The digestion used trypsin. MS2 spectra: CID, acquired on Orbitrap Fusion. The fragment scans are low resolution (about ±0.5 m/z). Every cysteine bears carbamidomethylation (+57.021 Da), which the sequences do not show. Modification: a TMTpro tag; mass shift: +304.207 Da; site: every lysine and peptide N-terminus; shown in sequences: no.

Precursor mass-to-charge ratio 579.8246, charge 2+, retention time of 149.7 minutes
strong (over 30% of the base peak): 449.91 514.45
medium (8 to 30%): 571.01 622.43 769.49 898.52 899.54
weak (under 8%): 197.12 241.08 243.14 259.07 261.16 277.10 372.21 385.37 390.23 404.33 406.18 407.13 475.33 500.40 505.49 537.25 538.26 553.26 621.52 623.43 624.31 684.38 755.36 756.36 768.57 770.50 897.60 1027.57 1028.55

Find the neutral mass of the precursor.
The m/z less the proton mass (1.00728), all multiplied by 2, is 1157.635 Da.

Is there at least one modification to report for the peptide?
The answer is no.

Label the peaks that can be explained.
261.16 y2 | 390.23 y3 | 537.25 y4 | 755.36 y6 | 404.33 b1 | 475.33 b2 | 622.43 b3 | 769.49 b4 | 898.52 b5 | 1027.57 b6 | 243.14 y2-H2O | 571.01 precursor-H2O^2 | 538.26 y4 isotope | 623.43 b3 isotope | 756.36 y6 isotope | 770.50 b4 isotope | 899.54 b5 isotope | 1028.55 b6 isotope

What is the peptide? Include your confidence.
VAFFEEL
Conf.: 99%

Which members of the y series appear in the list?
y2, y3, y4 and y6.

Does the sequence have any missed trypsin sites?
Count: 0.